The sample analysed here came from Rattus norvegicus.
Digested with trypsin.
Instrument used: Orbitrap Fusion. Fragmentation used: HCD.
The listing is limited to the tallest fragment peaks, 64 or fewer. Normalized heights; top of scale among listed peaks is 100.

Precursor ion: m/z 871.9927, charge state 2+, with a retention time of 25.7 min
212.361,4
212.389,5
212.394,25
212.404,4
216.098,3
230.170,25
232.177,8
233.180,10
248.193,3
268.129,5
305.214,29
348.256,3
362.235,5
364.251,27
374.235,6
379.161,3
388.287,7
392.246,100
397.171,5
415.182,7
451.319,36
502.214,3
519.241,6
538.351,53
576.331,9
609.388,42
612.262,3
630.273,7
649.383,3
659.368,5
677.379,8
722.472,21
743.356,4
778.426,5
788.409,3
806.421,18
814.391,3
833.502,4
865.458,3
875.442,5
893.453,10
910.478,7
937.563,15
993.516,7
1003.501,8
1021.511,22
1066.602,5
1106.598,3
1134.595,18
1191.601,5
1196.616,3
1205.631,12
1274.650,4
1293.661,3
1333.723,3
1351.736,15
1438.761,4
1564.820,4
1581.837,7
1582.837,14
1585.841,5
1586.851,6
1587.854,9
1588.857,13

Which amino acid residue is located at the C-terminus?
Lysine (K)

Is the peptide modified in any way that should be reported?
Yes, the peptide is modified: a TMTpro tag on the N-terminus and a TMTpro tag on K11.

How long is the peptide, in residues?
11 amino acid residues.

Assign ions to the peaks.
451.319 (y1 +K(+304.21)), 538.351 (y2 +S), 609.388 (y3 +A), 722.472 (y4 +L), 937.563 (y6 +SQ), 1066.602 (y7 +E), 1351.736 (y10 +PST), 392.246 (b1 +(+304.21)-S), 576.331 (b3 +PS), 677.379 (b4 +T), 806.421 (b5 +E), 893.453 (b6 +S), 1021.511 (b7 +Q), 1134.595 (b8 +L), 1205.631 (b9 +A), 833.502 (y5-17), 1333.723 (y10-18), 659.368 (b4-18), 788.409 (b5-18), 875.442 (b6-18), 1003.501 (b7-18), 1274.650 (b10-18), 364.251 (a1), 649.383 (a4), 778.426 (a5), 865.458 (a6), 993.516 (a7), 1106.598 (a8), 216.098 (internal SQ), 415.182 (internal PSTE), 502.214 (internal PSTES), 630.273 (internal PSTESQ), 305.214 (cleaved tag)

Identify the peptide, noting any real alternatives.
* (+304.21)-SPSTESQLASK(+304.21) (99%)

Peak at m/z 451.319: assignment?
m/z 451.319, ion y1, the last residue (K), charge 1+.

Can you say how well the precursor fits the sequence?
The mass error is +0.1 ppm, as the calculated m/z is 871.9926.

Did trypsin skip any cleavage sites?
It has none.